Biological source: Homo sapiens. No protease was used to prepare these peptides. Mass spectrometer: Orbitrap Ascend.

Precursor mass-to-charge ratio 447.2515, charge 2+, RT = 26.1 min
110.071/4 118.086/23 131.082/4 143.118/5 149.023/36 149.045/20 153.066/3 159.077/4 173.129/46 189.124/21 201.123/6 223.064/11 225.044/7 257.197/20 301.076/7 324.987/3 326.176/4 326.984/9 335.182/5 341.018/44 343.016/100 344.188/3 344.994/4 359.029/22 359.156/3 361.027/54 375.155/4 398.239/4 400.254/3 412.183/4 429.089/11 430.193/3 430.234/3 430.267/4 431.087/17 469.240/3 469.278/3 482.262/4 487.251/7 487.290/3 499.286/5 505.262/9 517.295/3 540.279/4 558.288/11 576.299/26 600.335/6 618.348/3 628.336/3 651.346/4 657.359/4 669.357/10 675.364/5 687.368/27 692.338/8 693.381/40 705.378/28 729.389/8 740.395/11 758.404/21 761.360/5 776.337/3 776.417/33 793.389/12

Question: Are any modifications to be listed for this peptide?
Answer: No modification to report.

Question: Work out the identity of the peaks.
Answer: y1 +V (118.086), y2 +A (189.124), y7 (693.381), b2 +SL (201.123), b4 +KT (430.267), b5 +S (517.295), b6 +T (618.348), b7 +S (705.378), b8 +A (776.417), y7-18 (675.364), b5-18 (499.286), b6-18 (600.335), b7-18 (687.368), b7-18^2 (344.188), b8-18 (758.404), a2 (173.129)

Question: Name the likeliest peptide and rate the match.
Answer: SLKTSTSAV, secure, 99%

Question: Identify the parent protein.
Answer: Stalled ribosome sensor GCN1 (GCN1, Q92616), residues 434 to 442.

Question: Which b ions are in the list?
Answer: b2, b4, b5, b6, b7 and b8.

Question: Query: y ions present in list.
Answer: y1, y2 and y7.

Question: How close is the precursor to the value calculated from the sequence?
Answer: m/z (calc) = 447.2506; error = +2.1 ppm.